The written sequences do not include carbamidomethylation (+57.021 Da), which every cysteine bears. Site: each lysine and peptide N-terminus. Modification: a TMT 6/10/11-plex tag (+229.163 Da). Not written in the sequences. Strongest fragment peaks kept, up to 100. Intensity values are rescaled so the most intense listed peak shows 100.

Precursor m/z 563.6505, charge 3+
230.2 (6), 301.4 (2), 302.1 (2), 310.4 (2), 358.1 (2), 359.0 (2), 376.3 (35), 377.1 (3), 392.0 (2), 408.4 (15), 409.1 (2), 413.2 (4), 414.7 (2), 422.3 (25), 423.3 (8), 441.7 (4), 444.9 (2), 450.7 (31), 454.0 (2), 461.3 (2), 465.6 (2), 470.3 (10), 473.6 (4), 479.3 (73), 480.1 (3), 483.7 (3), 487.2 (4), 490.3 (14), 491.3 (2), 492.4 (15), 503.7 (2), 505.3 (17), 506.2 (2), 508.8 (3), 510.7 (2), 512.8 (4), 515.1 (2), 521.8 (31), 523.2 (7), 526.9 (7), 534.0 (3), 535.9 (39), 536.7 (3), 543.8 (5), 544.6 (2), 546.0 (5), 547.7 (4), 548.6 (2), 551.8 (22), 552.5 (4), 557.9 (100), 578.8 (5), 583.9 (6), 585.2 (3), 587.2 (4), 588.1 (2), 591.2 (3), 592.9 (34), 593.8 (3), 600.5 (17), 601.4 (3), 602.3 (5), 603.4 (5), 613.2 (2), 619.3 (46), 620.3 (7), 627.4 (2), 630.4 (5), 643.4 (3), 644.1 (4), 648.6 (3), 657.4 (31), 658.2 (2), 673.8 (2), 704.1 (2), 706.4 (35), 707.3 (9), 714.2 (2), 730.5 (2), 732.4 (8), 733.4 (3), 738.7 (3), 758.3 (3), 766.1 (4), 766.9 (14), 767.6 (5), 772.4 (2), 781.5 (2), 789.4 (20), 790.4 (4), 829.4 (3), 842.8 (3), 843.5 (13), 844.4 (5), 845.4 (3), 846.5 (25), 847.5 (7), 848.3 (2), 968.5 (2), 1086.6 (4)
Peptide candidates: {"LFTDHGGLNEK": "near certain, 99%"}
PTMs: only the fixed ones
Theoretical neutral mass: 1687.9299 Da
Precursor error: -0.1 ppm
Bond coverage: 8 of 10
Residues whose order the peaks leave open: L1-F2, T3-D4
Assigned peaks: 557.9: precursor-18^3; 479.3: b7^2; 619.3: y3; 535.9: b8^2; 376.3: y1; 706.4: b4; 592.9: b9^2; 657.4: b10^2; 450.7: b6^2; 422.3: b5^2; 846.5: y6; 789.4: y5; 600.5: y9^2; 505.3: y2; 492.4: y7^2; 490.3: b2; 843.5: b5; 470.3: b7-18^2; 707.3: b4 M+1; 732.4: y4; 620.3: y3 M+1; 847.5: y6 M+1; 844.4: b5 M+1; 602.3: y3-17; 790.4: y5 M+1; 377.1: y1 M+1; 733.4: y4 M+1; 506.2: y2 M+1; 491.3: b2 M+1

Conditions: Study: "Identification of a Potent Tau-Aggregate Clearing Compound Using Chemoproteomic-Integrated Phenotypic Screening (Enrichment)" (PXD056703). The sample was sourced from Homo sapiens. The sample: strain: SH-SY5Y; material: cell lysate; extract: streptavidin enrichment of probe-labelled proteins. Proteins were digested with trypsin. Acquisition details: instrument Orbitrap Fusion Lumos, fragmentation CID. Fragment tolerance: 0.5 m/z.